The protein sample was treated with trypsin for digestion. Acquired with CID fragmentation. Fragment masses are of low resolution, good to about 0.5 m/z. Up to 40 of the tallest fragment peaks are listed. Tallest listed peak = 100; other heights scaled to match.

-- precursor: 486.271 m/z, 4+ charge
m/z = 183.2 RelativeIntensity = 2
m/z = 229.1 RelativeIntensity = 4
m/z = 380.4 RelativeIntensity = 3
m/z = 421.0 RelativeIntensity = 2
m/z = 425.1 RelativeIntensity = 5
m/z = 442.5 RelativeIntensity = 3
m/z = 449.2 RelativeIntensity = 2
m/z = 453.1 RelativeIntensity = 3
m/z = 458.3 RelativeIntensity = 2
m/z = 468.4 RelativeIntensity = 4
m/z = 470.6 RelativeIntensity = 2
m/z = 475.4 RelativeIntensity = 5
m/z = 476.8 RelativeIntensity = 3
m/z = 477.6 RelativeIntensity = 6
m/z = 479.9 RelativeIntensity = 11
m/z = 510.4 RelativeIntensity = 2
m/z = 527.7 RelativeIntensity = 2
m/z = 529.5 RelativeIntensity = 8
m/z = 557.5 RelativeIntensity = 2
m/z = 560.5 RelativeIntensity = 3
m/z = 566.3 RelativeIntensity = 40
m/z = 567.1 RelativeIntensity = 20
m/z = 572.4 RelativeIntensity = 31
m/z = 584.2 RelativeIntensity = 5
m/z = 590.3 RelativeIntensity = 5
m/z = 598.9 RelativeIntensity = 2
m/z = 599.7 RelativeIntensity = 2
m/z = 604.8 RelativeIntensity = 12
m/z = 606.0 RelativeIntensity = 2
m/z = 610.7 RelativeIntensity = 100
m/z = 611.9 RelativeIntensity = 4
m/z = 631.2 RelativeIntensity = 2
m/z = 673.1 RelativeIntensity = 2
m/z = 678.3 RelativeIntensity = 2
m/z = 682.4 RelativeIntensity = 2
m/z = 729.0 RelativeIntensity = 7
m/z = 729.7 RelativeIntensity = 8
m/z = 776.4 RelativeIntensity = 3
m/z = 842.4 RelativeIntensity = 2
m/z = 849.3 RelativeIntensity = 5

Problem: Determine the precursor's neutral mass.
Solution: 1941.055 Da, the result of (m/z minus 1.00728) times 4.

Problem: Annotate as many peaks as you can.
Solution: 475.4 y5, 510.4 y9²⁺, 572.4 y15³⁺, 590.3 y6, 610.7 y16³⁺, 682.4 b6, 729.0 y13²⁺, 776.4 y7

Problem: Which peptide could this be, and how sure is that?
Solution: IDEKPVKIDKWDSAAVK
Confidence: 99%

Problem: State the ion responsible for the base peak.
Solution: The peak at m/z 610.7 comes from y16³⁺, that is, the last 16 residues (DEKPVKIDKWDSAAVK), charge 3+.

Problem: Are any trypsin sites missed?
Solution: The sequence shows 2: after K7 and K10.

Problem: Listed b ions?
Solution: b6.